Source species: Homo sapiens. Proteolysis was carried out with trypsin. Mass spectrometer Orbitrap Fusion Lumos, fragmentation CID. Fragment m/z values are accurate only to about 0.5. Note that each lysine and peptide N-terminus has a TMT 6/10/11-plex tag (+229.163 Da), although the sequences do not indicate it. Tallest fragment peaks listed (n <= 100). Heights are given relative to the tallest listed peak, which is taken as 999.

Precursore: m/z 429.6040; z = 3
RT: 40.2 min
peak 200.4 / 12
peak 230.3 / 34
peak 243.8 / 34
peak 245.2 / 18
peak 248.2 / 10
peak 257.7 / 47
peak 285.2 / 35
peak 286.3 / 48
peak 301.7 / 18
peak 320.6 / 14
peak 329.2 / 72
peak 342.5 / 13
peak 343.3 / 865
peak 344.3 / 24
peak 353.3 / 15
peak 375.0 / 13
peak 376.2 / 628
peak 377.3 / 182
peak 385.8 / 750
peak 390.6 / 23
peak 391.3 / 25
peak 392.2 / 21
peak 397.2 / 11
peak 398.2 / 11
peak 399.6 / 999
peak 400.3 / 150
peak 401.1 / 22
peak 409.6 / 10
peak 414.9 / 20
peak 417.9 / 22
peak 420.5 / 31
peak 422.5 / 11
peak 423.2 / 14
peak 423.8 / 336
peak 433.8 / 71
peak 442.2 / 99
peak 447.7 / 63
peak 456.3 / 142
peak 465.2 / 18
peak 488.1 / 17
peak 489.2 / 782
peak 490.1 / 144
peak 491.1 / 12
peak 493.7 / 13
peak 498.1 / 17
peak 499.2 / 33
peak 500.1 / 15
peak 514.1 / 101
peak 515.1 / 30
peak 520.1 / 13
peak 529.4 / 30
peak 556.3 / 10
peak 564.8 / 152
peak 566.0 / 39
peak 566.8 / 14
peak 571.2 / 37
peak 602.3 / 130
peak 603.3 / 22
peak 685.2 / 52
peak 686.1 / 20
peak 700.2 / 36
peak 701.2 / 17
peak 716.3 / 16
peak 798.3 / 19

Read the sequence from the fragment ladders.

Precursor record: m/z 429.6040 | charge 3+ | neutral mass 1285.790 Da.

Reading the y ions from the C-terminus, with water plus a proton (19.018) as the start:
y1 376.2: +357.2 = K(+229.16)
y2 489.2: +113.0 = L/I
y3 602.3: +113.1 = L/I
Delta mass, final y ion to intact peptide (MH+): 684.5 = unidentified residues

b ladder as read from the N-terminus, with a proton (1.007) as the base:
b2 514.1: +513.1 = perhaps F + H, or H + M(+15.99), or Q + R, after taking off the terminal +229.16 (order unknown)
b3 571.2: +57.1 = G
b4 685.2: +114.0 = N
How far from the last b ion to MH+ minus water? 583.6 = unidentified residues

Result: <gap 513.1>GNLLK, incomplete where a mass is shown. I and L are not distinguished.

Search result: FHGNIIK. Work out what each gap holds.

513.1 Da is [TMT6plex]-FH, whose residues add up to 513.290.
Total: 1285.791 Da calculated, 1285.790 Da from the precursor.

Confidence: 0.99
Labelled peaks:
m/z 343.3: b4++
m/z 376.2: y1
m/z 377.3: y1 isotope
m/z 399.6: b5++
m/z 423.8: precursor-H2O+++
m/z 456.3: b6++ or y6++
m/z 489.2: y2
m/z 490.1: y2 isotope
m/z 514.1: b2
m/z 515.1: b2 isotope
m/z 571.2: b3
m/z 602.3: y3
m/z 603.3: y3 isotope
m/z 685.2: b4
m/z 686.1: b4 isotope